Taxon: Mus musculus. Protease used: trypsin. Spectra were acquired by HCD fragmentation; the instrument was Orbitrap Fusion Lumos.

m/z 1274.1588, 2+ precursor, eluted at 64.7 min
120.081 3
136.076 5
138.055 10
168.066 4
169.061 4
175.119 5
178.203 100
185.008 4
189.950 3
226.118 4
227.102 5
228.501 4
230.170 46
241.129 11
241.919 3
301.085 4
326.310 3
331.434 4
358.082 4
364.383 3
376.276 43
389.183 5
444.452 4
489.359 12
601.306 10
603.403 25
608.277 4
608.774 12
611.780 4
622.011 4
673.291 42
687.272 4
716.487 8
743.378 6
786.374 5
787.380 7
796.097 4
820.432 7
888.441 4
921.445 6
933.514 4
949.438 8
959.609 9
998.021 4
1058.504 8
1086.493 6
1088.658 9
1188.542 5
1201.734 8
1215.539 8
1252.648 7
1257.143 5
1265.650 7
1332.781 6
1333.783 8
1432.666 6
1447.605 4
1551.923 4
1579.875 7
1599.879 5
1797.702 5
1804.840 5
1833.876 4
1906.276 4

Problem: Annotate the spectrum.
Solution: 376.28 is y1 | 489.36 is y2 | 603.40 is y3 | 716.49 is y4 | 959.61 is y7 | 1088.66 is y8 | 1201.73 is y9 | 1332.78 is y10 | 673.29 is b6 | 786.37 is b7 | 949.44 is b8 | 1086.49 is b9 | 1215.54 is b10 | 608.28 is b10++ | 241.13 is b2-NH3 | 921.45 is a8 | 1058.50 is a9 | 1265.65 is prec-NH3++ | 136.08 is imm(Y) | 230.17 is whole tag | 1333.78 is y10 isotope

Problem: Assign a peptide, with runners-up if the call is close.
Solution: TREGNDLYHEMIESGVINLK(tmt) (prob. 99%)